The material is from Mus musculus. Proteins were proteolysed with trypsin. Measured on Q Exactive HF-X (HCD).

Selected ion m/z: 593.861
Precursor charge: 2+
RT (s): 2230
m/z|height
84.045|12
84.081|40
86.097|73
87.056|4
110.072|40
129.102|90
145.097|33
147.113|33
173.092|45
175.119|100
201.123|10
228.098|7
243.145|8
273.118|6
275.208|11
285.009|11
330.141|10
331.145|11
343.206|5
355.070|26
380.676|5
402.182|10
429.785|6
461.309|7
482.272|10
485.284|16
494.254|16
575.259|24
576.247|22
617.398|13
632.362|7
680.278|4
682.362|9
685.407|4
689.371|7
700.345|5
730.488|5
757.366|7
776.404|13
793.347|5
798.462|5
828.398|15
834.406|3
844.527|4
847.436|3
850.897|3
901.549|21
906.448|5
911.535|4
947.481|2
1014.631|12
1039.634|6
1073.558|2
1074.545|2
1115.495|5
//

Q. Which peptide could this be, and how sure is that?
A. TALGNLGVSVKK, confident, 99%

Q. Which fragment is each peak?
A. y1 (147.113), y2 (275.208), y4 (461.309), y6 (617.398), y7 (730.488), y8 (844.527), y9 (901.549), y10 (1014.631), b2 (173.092), y1-H2O (129.102), a2 (145.097), immonium K-NH3 (84.081), immonium L/I (86.097), immonium N (87.056)